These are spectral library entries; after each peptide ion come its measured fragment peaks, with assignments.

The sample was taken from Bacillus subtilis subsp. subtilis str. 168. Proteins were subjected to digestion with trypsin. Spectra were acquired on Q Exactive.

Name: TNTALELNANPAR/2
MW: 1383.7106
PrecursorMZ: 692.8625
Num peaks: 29
101.072 13
125.712 12
129.066 14
129.103 40
130.086 14
143.118 26
147.114 24
159.077 23
166.585 13
175.119 68 y1
210.305 52
210.330 28
216.098 100 b2
299.135 62 b3-H2O
299.169 20 int. LNA
314.143 14
314.498 12
317.145 17 b3
343.211 52 y3
370.173 26 b4-H2O
372.748 13
374.239 15
630.358 13
642.335 37 y6
648.346 27
755.414 60 y7
884.465 100 y8
997.543 67 y9
1068.577 42 y10
ID confidence: 99%

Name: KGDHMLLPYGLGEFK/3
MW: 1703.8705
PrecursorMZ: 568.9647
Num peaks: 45
104.053 12 immonium M
110.072 11 immonium H
120.081 22 immonium F
128.908 7
129.102 41 y1-H2O
136.075 19 immonium Y
143.118 50
147.112 7 y1
155.082 7
171.113 75
175.119 21
187.144 8
192.069 10
199.180 8
201.123 8
212.103 28
215.138 20
231.843 8
233.129 18
239.175 9
283.176 25
284.197 15
294.181 15 y2
311.171 23
318.146 8 int. PYG
327.673 11
341.666 11 b6++
369.199 64
398.207 10 b7++
412.119 6
438.209 8 b4
484.225 11
571.259 100
639.342 13
650.347 20 y6
682.328 15 b6
684.342 57
795.425 14 b7
797.422 22
910.465 54 y8
1012.508 42
1225.630 17 b11
1322.673 45
1338.965 8
1634.073 7
ID confidence: 99%

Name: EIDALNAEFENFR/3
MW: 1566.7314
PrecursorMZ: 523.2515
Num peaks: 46
102.055 37 a1
103.054 5
110.072 33
120.081 100 immonium F
129.066 13
129.102 19
130.086 9
136.076 17
141.066 6
141.500 3
147.113 6
158.092 4 y1-NH3
159.076 3 int. DA-CO
173.092 6 int. AE-CO
175.119 27 y1
187.071 7 int. DA
197.129 34
201.088 6 int. AE
210.625 28
211.146 4
215.139 22 a2
217.133 8
224.041 12
225.122 11 b2-H2O
228.134 7 int. LN
231.114 9
243.134 4 b2
249.124 4
300.158 7 int. IDA
301.058 6
322.186 6 y2
340.152 21 b3-H2O
358.162 3 b3
379.636 3
383.187 8
398.081 11
411.187 16 b4-H2O
429.200 6 b4
436.229 17 y3
496.230 4
565.274 20 y4
633.292 10
712.339 48 y5
736.791 3
762.622 4
841.385 7 y6
ID confidence: 99%